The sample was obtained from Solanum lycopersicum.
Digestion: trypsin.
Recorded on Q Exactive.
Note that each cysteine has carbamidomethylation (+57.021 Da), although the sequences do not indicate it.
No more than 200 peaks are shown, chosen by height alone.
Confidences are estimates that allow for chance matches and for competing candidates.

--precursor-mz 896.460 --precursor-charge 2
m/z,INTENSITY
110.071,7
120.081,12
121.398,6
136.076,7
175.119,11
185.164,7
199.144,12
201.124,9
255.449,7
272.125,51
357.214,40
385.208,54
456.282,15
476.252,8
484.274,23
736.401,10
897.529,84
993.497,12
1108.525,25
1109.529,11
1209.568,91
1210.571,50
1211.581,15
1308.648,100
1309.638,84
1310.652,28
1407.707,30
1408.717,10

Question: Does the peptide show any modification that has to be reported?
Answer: No, there is none to report.

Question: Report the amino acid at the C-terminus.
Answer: Residue: arginine (R).

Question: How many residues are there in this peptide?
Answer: It has 16 residues.

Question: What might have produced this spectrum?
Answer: VGDLVVTDQEFIEATR, high, 99%

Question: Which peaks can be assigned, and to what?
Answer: y11 at 1308.65; y10 at 1209.57; b4 at 385.21; b3 at 272.13; y10 13C at 1210.57; a4 at 357.21; y12 at 1407.71; y9 at 1108.53; b5 at 484.27; y10 13C2 at 1211.58; a5 at 456.28; y8 at 993.50; imm. F at 120.08; VV internal at 199.14; y1 at 175.12; y9 13C at 1109.53; y12 13C at 1408.72; y6 at 736.40; VT internal at 201.12; y4 at 476.25